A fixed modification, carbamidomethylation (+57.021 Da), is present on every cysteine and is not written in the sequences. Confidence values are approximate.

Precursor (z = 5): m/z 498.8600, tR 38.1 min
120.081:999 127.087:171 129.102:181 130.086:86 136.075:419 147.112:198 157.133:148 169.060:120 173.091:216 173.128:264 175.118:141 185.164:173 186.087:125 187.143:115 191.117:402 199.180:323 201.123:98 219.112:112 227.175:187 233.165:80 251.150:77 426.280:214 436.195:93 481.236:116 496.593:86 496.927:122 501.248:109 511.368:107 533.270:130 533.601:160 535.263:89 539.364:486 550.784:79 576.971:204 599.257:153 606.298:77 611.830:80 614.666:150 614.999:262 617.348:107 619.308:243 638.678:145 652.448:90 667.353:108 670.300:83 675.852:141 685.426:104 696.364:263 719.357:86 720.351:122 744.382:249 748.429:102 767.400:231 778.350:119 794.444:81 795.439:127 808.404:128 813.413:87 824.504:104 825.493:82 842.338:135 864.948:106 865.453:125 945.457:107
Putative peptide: AFGQSSALLQHLHVHSGERPYR, 99%
Modified residues: none | Elemental formula: C110H168N36O31 | Theoretical neutral mass: 2489.2676 Da | Share of listed intensity explained: 42% | Cleavages seen: 12 of 21 | Residues the ladder does not order: A1-F2, G3-Q4, S6-A7, H15-Y21
Ions assigned:
120.08 → Imm-F
136.08 → Imm-Y
175.12 → y1
191.12 → a2
219.11 → b2
496.59 → y12+++
496.93 → y12+++ 13C
501.25 → y8++
550.78 → y9++
576.97 → y14+++
614.67 → y15+++
615.00 → y15+++ 13C
619.31 → y10++
667.35 → y17+++
675.85 → y11++
696.36 → y18+++
744.38 → y12++
808.40 → y13++
864.95 → y14++
865.45 → y14++ 13C

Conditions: Source species: Homo sapiens. Recorded for this sample: run type: fraction series; strain: HEK293; material: cells; dose: 1 mg peptide; fraction: 06. Proteins were cut into peptides with trypsin. The fragmentation method was HCD.